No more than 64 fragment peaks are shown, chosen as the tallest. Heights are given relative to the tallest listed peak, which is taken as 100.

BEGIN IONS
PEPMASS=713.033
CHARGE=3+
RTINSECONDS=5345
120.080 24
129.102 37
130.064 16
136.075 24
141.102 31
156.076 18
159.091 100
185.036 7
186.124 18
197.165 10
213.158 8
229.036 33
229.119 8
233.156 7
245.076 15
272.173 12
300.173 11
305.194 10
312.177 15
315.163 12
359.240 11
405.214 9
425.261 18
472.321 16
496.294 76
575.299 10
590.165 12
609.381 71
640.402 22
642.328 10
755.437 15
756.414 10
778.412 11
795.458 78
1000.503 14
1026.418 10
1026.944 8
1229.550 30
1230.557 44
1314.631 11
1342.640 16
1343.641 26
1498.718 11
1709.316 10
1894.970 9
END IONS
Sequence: KE(cam)VLLDEDDDLWIALRH
How sure: about even, 50%
Other contenders: K(cam)EVLLDEDDDLWIALRH (less likely, 25%); (cam)-KEVLLDEDDDLWIALRH (less likely, 15%)
Protein's organism: Homo sapiens | Neutral mass: 2136.077 Da
Peaks accounted for, assuming the first: 156.076: y1; 159.091: imm. W; 213.158: internal VL; 229.119: internal LD; 245.076: internal DE; 305.194: y5(2+); 312.177: y2; 315.163: b2; 425.261: y3; 496.294: y4; 609.381: y5; 640.402: b5; 755.437: b6; 795.458: y6; 1229.550: b10; 1230.557: b10 M+1; 1314.631: a11; 1342.640: b11; 1343.641: b11 M+1

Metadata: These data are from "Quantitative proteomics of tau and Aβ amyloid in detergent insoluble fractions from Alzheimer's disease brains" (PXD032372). This sample is of Homo sapiens origin. Experimental condition: material: frontal cortex; clinical group: Alzheimer's disease. The protein sample was treated with Lys-N for digestion. Acquired on Orbitrap Eclipse with HCD.